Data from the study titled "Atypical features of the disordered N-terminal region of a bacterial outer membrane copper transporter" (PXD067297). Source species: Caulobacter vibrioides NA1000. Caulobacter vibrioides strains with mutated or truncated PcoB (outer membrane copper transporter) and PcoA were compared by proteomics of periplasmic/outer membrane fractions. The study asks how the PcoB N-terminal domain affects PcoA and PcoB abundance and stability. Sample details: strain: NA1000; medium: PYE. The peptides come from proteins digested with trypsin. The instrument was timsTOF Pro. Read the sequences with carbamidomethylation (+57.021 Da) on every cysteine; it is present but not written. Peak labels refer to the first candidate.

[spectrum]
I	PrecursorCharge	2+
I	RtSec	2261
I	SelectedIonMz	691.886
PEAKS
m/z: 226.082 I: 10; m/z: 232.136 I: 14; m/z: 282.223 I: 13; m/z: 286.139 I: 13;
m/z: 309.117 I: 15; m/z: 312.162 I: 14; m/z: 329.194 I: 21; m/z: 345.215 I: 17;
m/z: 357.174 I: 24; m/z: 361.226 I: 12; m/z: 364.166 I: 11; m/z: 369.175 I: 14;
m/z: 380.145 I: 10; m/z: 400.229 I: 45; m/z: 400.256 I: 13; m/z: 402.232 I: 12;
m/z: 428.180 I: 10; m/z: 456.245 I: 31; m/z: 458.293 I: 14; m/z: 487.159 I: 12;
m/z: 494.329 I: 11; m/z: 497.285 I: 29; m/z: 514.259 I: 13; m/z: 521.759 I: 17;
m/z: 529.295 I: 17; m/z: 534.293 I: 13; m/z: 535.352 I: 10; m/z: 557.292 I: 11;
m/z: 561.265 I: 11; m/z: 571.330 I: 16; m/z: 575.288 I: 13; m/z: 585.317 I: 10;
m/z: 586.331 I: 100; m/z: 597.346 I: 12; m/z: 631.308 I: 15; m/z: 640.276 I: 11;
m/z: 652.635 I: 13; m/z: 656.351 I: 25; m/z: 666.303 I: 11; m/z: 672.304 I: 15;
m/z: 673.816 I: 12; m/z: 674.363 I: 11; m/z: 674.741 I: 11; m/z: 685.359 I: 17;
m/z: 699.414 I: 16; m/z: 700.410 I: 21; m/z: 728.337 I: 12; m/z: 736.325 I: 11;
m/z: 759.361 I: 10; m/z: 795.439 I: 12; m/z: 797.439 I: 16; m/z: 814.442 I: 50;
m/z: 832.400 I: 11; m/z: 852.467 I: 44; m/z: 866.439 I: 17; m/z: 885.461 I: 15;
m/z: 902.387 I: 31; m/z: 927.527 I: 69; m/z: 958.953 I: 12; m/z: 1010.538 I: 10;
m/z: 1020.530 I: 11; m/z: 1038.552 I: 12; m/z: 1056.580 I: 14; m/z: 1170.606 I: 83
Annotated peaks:
  232.136 y2+
  329.194 y3+
  400.229 y4+
  586.331 y6+
  699.414 y7+
  814.442 y8+
  927.527 y9+
  1170.606 y11+
  456.245 b4+
  797.439 b7+
  312.162 y3-NH3+
  1038.552 y10-NH3+
  357.174 internal LDQ
Possible identities:
  VLDQLDLSVAPGR, probability 0.99
Mods: none; Theoretical neutral mass: 1381.7565 Da; Backbone bonds with an ion: 8 of 12; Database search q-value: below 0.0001; Measured neutral mass: 1381.757 Da; Residues whose order the peaks leave open: V1-L2, D3-Q4, S8-V9, G12-R13